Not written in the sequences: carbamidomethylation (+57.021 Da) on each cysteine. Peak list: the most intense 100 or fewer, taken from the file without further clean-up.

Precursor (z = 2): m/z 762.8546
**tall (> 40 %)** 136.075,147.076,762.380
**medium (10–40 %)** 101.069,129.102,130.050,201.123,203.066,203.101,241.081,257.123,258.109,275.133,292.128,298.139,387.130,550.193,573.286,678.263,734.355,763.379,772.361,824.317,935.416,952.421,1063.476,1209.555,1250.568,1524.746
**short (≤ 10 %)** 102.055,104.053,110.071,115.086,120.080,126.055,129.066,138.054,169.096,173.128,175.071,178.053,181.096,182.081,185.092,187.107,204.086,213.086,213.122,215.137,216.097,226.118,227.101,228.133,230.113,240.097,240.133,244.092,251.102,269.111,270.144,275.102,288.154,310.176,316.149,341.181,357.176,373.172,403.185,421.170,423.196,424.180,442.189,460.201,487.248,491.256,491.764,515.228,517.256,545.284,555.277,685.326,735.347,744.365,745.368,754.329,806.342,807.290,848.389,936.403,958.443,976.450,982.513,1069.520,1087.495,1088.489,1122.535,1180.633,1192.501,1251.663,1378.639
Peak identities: immonium Q = 101.069 | immonium E = 102.055 | y(1)-H2O+ = 129.066 | y(1)-NH3+ = 130.050 | immonium Y = 136.075 | y(1)+ = 147.076 | a(2)+ = 175.071 | b(2)+ = 203.066 | y(2)-H2O+ = 257.123 | y(2)-NH3+ = 258.109 | y(2)+ = 275.133 | a(3)+ = 288.154 | b(3)-H2O+ = 298.139 | b(3)+ = 316.149 | internal PCE = 387.130 | b(4)+ = 403.185 | y(3)-NH3+ = 421.170 | b(5)-H2O+ = 442.189 | b(5)+ = 460.201 | internal KPCE = 515.228 | internal PCEY = 550.193 | b(6)-H2O+ = 555.277 | b(6)+ = 573.286 | parent-NH3++ = 754.329 | y(6)-NH3+ = 807.290 | y(6)+ = 824.317 | y(7)+ = 952.421 | b(10)+ = 1087.495 | b(10)+ isotope = 1088.489 | y(9)+ = 1122.535 | y(10)+ = 1209.555 | b(11)+ = 1250.568 | b(12)+ = 1378.639
What it could be:
- DSISGLKPCEYQQ | confident, 99%
Explained intensity: 44%
Measured neutral mass: 1523.695 Da

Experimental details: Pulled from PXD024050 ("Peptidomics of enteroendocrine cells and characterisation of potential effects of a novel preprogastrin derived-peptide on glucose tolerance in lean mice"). Source species: Mus musculus. Digestion protocol: none (no protease). Tandem mass spectra were obtained on Q Exactive.